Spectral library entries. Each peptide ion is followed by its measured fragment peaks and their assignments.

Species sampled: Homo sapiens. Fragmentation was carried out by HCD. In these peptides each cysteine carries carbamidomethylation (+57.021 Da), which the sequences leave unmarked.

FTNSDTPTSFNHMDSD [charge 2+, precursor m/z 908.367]
110.0720 0.092 <imm. H>
120.0816 0.500 <imm. F>
174.0880 0.052 <internal NS-CO>
176.1078 0.233
202.0832 0.179 <internal NS>
216.0984 0.105 <internal TN>
217.0828 0.054 <internal DT>
221.0773 0.049 <y2>
221.1295 0.354 <a2>
231.1142 0.156 <b2-H2O>
249.1243 0.279 <b2>
252.1101 0.049 <internal NH>
303.1315 0.061 <internal TNS>
304.1148 0.050 <internal SDT>
317.1101 0.122 <internal NSD>
345.1567 0.155 <b3-H2O>
363.1677 0.091 <b3>
400.1469 0.089
401.1297 0.096
418.1592 0.223 <internal TNSD>
432.1923 0.102 <b4-H2O>
450.1988 0.100 <b4>
484.1716 0.053
502.1878 0.080
530.1945 0.051
547.2151 0.087 <b5-H2O>
548.2082 0.066 <b5-NH3>
565.2282 0.162 <b5>
575.7313 0.073 <y10++>
604.2034 0.190 <y5>
617.2520 0.076 <y11-H2O++>
621.2579 0.067
630.2529 0.057
631.2386 0.118
648.2708 0.095 <b6-H2O>
649.2495 0.085 <b6-NH3>
666.2817 0.147 <b6>
684.3204 0.127
718.2496 0.176 <y6>
732.2865 0.055
815.3505 0.124
854.4042 0.091
865.3217 0.096 <y7>
896.7531 0.056
897.0937 0.063
930.3821 0.144
934.3486 0.053 <y8-H2O>
952.3501 0.177 <y8>
1017.4047 0.081
1035.4056 0.049
1053.4050 0.054 <y9>
1066.4808 0.086
1132.4370 0.109 <y10-H2O>
1133.4446 0.139 <y10-H2O isotope>
1150.4531 1.000 <y10>
1233.4783 0.084 <y11-H2O>
1234.4871 0.085 <y11-NH3>
1251.4976 0.254 <y11>
1348.5304 0.054 <y12-H2O>
1366.5326 0.126 <y12>
1453.5560 0.117 <y13>
1454.5637 0.125 <y13 isotope>
1550.5964 0.054
1567.5997 0.100 <y14>
ID confidence: 0.99

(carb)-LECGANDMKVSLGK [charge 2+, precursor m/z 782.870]
120.0806 0.105
129.0659 0.111 <internal GA>
129.1022 1.000 <a1>
130.0863 0.130 <y1-NH3>
133.0428 0.460 <imm. C(cam)>
136.0757 0.187
147.0758 0.085
147.1124 0.279 <y1>
157.0969 0.676 <b1>
175.1187 0.410
186.1233 0.144 <y2-H2O>
198.0866 0.086
199.1801 0.198
204.1340 0.758 <y2>
215.1388 0.238
218.0596 0.156 <internal CG>
227.1752 0.096
232.1105 0.101
243.1335 0.187
260.1059 0.160
286.1391 0.306 <b2>
289.0951 0.200 <internal CGA>
317.2181 0.173 <y3>
322.1863 0.177
325.1850 0.100
329.0904 0.146
348.1533 0.092
359.2038 0.159
367.2329 0.204
395.2288 0.356
404.2499 0.614 <y4>
412.1812 0.189
466.2655 0.359
502.2052 0.107
503.3166 0.244 <y5>
518.1650 0.111
560.2966 0.145 <y11++>
566.2351 0.092
631.4124 0.122 <y6>
631.7943 0.108 <y12-NH3++>
640.3095 0.513 <y12++>
654.3025 0.211
691.3310 0.127
695.8265 0.234 <y13-H2O++>
704.8302 0.196 <y13++>
718.3819 0.089
739.3138 0.095
761.3724 0.283
762.4619 0.221
765.3326 0.371
766.3168 0.119
774.3603 0.110 <parent-NH3++>
835.3922 0.086
877.4849 0.134 <y8>
906.4318 0.150
991.5221 0.306 <y9>
1005.5156 0.088
1009.0132 0.088
1062.5601 0.141 <y10>
1119.5785 0.413 <y11>
1135.5741 0.280
1222.6021 0.102
1262.5796 0.087 <y12-NH3>
1279.6058 0.205 <y12>
ID confidence: 0.90

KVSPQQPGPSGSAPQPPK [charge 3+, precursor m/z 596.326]
115.0881 0.036
129.1035 0.210 <y1-H2O>
155.0831 0.093 <internal PG>
157.0989 0.045 <internal SP-CO>
171.1144 0.088 <y3++>
185.0939 0.050 <internal SP>
192.6353 0.032
226.1204 0.285 <internal PQ>
228.1724 0.053 <b2>
244.1679 0.149 <y2>
270.6633 0.101 <b5++>
283.6711 0.034 <y5++>
313.1543 0.046 <internal SPQ>
315.2072 0.215 <b3>
321.1601 0.041
323.2114 0.051 <y3-H2O>
334.6928 0.096 <b6++>
339.1689 0.049 <internal PGPS>
341.2216 1.000 <y3>
354.1805 0.333 <internal PQQ>
355.1677 0.036
400.1870 0.032 <internal PSGSA>
411.7326 0.054 <b8++>
426.2440 0.033
429.2860 0.098
441.2119 0.160 <internal SPQQ>
469.3179 0.113
474.2556 0.033 <y10-H2O++>
474.7511 0.039 <y10-NH3++>
483.2614 0.445 <y10++>
511.7717 0.040 <y11++>
536.2519 0.037
540.3201 0.190 <b5>
551.2954 0.109 <y12-H2O++>
557.3460 0.041
560.2986 0.566 <y12++>
566.3362 0.291 <y5>
607.2866 0.036
615.3224 0.048 <y13-H2O++>
624.8491 0.041
637.3741 0.114 <y6>
638.3660 0.041
640.3848 0.034 <a6>
651.3531 0.161 <b6-NH3>
668.3801 0.512 <b6>
680.3657 0.035
694.4234 0.109
724.4068 0.088 <y7>
728.3757 0.033 <y15-NH3++>
761.3730 0.033
779.3804 0.103
781.4279 0.372 <y8>
801.4242 0.033
801.9252 0.038
805.4280 0.108 <b8-NH3>
822.4501 0.310 <b8>
868.4574 0.368 <y9>
878.4429 0.040
947.5046 0.036 <y10-H2O>
948.5109 0.037 <y10-H2O isotope>
965.5165 0.408 <y10>
967.5038 0.033
1022.5415 0.147 <y11>
1119.5828 0.273 <y12>
ID confidence: 0.99

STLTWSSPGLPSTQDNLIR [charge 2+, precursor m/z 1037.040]
136.0757 0.077
138.0549 0.086
149.7110 0.042
155.0811 0.053 <internal PG>
159.0912 0.060 <imm. W>
175.1188 0.082 <y1>
189.0155 0.055
189.0852 0.047 <b2>
201.1800 0.049
204.0871 0.062
204.3288 0.041
268.1649 0.045 <internal PGL>
284.1603 0.064 <b3-H2O>
288.1337 0.065 <internal TW>
369.3115 0.050
385.2071 0.084 <b4-H2O>
403.2191 0.087 <b4>
440.5456 0.049
511.3895 0.042
515.3312 0.061 <y4>
571.2916 0.181 <b5-H2O>
655.8552 0.076 <y12++>
1043.5424 0.894 <y9>
1213.6506 0.063 <y11>
1310.7012 1.000 <y12>
1315.5302 0.050
1397.7295 0.287 <y13>
1484.7742 0.451 <y14>
1485.7555 0.242
1505.5901 0.053
1526.6346 0.053
ID confidence: 0.99

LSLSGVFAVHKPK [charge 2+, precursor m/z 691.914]
110.0723 0.187 <imm. H>
120.0814 0.088 <imm. F>
129.1031 0.378 <y1-H2O>
130.0874 0.054 <y1-NH3>
147.1135 0.086 <y1>
155.1188 0.069
173.1295 0.331 <a2>
183.1136 0.095 <b2-H2O>
201.1245 0.409 <b2>
213.1233 0.031
226.1562 0.313 <y2-H2O>
237.1364 0.158 <internal VH>
240.1351 0.037
244.1305 0.093 <internal SGV>
244.1670 0.562 <y2>
248.1519 0.163
264.1353 0.036
266.1626 1.000 <internal HK>
270.1460 0.108 <internal SLS-H2O>
288.1567 0.094 <internal SLS>
292.1309 0.030
296.1985 0.225 <b3-H2O>
308.1735 0.136 <internal AVH>
309.1572 0.136
327.1685 0.189
329.2211 0.077
354.2516 0.071 <y3-H2O>
357.2166 0.030 <internal LSGV>
365.2316 0.147 <internal VHK>
372.2634 0.269 <y3>
381.2176 0.059
401.2343 0.031
408.2272 0.059
413.7523 0.032 <y7++>
426.2372 0.204
436.2691 0.133 <internal AVHK>
440.2536 0.034 <b5-H2O>
444.2387 0.038
455.2416 0.232 <internal FAVH>
491.7995 0.037 <y9++>
509.3240 0.281 <y4>
535.3165 0.178 <y10++>
573.3044 0.034
583.3384 0.545 <y11-NH3++>
591.8569 0.142 <y11++>
608.3933 0.188 <y5>
611.3322 0.108
635.3724 0.091 <y12++>
644.3445 0.036
679.4303 0.297 <y6>
682.4028 0.071
698.3633 0.147
739.4291 0.251
743.4155 0.030
811.4503 0.033
826.4885 0.746
925.5654 0.128 <y8>
939.5440 0.086
982.5894 0.313 <y9>
1011.5692 0.128 <b10>
1069.6224 0.425 <y10>
1139.6737 0.147 <b11>
1182.7051 0.092 <y11>
1269.7249 0.034
ID confidence: 0.99

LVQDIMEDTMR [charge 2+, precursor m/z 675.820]
120.0807 0.088
129.1021 0.074
136.0753 0.070
147.1123 0.060
158.0922 0.060 <y1-NH3>
159.0913 0.223
169.1334 0.130
175.1187 0.283 <y1>
185.0913 0.035
185.1646 1.000 <a2>
198.0865 0.036
201.0866 0.064
202.0809 0.039
213.1593 0.290 <b2>
217.1362 0.097
223.1082 0.050
226.0816 0.109
227.0659 0.082
228.1336 0.076 <internal VQ>
244.0923 0.319 <internal QD>
251.1018 0.051
261.0911 0.043 <internal ME>
284.1221 0.035
306.1582 0.069 <y2>
312.1547 0.061
321.1560 0.050
339.1664 0.042
340.1489 0.099
341.2173 0.071 <b3>
343.1622 0.082 <internal VQD>
357.1760 0.112 <internal QDI>
391.6603 0.037 <y6++>
395.1915 0.055
407.2061 0.326 <y3>
408.1871 0.048
416.1550 0.044
456.2438 0.128 <b4>
519.2904 0.046
522.2335 0.232 <y4>
532.7722 0.038
560.7407 0.378 <y9-H2O++>
570.3328 0.068
589.2429 0.037
590.2300 0.059
612.2413 0.080
633.2639 0.039 <y5-H2O>
651.2740 0.341 <y5>
654.2740 0.095
658.2819 0.052
667.2758 0.043
667.7689 0.048
766.3859 0.057
782.3151 0.736 <y6>
865.4454 0.036
895.3990 0.381 <y7>
962.5034 0.178
1010.4264 0.545 <y8>
1012.4151 0.038
1037.5691 0.079
1105.5409 0.056
1120.4752 0.076 <y9-H2O>
1121.4586 0.206 <y9-NH3>
1138.4851 0.465 <y9>
1237.5551 0.040 <y10>
ID confidence: 0.90